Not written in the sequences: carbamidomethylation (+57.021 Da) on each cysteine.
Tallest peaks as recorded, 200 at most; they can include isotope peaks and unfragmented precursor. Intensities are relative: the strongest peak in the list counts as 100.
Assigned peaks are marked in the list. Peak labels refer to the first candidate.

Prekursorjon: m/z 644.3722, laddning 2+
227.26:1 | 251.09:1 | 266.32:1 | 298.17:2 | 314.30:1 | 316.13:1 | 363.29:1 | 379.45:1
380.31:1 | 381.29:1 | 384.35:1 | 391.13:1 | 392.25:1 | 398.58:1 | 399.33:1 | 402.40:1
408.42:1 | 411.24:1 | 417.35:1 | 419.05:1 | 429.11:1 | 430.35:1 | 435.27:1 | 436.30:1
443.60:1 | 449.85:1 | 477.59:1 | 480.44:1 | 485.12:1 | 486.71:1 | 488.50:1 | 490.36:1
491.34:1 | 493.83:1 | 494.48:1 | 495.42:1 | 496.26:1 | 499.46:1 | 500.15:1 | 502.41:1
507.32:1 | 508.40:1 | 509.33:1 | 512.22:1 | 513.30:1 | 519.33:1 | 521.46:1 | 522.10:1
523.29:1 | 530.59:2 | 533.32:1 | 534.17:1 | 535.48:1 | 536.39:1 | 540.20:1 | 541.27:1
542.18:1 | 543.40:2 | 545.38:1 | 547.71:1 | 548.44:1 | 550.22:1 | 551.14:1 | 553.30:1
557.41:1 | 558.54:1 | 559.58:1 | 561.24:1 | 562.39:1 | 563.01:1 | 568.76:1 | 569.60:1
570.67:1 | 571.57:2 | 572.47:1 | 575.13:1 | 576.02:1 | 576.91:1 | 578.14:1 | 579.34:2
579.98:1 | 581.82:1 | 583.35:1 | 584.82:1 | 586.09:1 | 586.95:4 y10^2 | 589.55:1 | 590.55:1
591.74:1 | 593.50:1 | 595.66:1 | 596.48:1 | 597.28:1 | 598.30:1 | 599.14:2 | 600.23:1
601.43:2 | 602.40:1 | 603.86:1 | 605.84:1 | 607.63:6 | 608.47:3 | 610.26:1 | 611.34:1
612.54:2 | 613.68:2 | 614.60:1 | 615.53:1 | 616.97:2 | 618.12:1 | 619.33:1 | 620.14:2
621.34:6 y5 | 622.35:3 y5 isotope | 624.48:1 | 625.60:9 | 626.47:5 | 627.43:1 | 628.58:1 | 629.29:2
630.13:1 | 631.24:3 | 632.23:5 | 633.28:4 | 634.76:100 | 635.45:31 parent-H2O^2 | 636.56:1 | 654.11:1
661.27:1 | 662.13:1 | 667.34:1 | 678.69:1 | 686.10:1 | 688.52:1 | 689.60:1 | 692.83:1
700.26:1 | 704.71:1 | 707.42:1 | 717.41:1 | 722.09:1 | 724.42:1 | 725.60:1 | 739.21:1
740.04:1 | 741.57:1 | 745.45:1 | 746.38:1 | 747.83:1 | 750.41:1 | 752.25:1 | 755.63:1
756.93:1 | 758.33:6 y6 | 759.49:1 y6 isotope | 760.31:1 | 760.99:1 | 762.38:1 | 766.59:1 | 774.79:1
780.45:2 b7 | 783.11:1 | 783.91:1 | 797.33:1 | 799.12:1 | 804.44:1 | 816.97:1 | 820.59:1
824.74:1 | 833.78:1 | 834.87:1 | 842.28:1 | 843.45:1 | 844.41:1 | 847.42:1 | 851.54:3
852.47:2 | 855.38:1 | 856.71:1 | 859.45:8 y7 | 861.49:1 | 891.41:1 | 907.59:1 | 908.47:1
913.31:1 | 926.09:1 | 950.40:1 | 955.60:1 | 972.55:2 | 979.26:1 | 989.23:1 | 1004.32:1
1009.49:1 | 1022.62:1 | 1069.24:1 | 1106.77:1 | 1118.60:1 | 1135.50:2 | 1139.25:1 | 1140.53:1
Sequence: DSLLTHIQNLK(+6.02)
Estimated probability: 0.99
PTMs: a heavy SILAC label on K11
Theoretical neutral mass: 1286.7290 Da
Precursor error: +0.7 ppm
Explained intensity: 20%
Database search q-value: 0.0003
Taxon: Mus musculus

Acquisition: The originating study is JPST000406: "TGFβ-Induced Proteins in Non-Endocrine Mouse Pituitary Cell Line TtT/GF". The specimen is from Mus musculus. Sample details: strain: TtT/GF; material: cultured cells; silac mix: vehicle (light) and TGFβ (heavy); fraction: fraction 15. Proteolysis was carried out with trypsin. MS/MS acquired on LTQ Orbitrap. Fragments were measured at unit resolution, so match them within 0.5 m/z.